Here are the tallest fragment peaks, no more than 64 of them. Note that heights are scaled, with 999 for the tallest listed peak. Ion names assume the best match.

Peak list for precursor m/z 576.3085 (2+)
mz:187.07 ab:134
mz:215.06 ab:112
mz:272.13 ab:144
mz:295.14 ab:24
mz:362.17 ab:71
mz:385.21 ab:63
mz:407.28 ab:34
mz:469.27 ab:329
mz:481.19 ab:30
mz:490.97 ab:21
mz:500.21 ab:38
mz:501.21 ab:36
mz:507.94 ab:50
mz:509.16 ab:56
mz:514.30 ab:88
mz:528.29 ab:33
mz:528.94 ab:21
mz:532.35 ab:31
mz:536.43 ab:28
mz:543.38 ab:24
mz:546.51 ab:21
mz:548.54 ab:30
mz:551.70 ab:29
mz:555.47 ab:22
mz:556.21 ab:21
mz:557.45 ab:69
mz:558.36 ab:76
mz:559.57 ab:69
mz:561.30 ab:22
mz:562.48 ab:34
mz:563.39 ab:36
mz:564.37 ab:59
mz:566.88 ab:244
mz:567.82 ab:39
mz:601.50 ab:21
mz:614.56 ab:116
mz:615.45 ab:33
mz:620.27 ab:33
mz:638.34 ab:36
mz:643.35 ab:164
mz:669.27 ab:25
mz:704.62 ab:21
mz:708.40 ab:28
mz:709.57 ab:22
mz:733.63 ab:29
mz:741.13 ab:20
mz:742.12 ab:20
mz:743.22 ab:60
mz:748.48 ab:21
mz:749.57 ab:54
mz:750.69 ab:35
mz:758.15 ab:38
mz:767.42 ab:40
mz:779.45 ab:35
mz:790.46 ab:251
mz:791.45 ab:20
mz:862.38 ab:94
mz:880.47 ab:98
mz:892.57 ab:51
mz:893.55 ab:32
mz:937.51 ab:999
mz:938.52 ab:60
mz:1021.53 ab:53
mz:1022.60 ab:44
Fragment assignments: 937.51 (y7+); 469.27 (y7++); 790.46 (y6+); 643.35 (y5+); 272.13 (y2+); 187.07 (a2+); 215.06 (b2+); 880.47 (b7+); 862.38 (b7-H2O+); 514.30 (y4+); 362.17 (b3+); 385.21 (y3+); 938.52 (y7+ iso1); 767.42 (b6+); 638.34 (b5+); 620.27 (b5-H2O+); 791.45 (y6+ iso1)
Top hit: TIFFEEIPR, 99%
Modifications: none | Chemical formula: C55H82N12O15 | Mass error: +0.2 ppm | Share of listed intensity explained: 58% | Bond coverage: 6 of 8 | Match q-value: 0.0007 | Protein: Acyl-CoA synthetase (AMP-forming)/AMP-acid ligase II (SAMN02745229_00410, A0A1M5SVB4) | Position in protein: 509-517 | Protein's organism: Butyrivibrio fibrisolvens | Observed mass: 1150.602 Da | Order not shown by the fragments: T1-I2, P8-R9

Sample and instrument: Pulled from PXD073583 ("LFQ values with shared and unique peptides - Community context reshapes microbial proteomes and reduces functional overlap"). Sample conditions: medium: YCFA medium. Protease for the digest: trypsin. Fragmentation was carried out by CID. The fragment scans are low resolution (about ±0.5 m/z).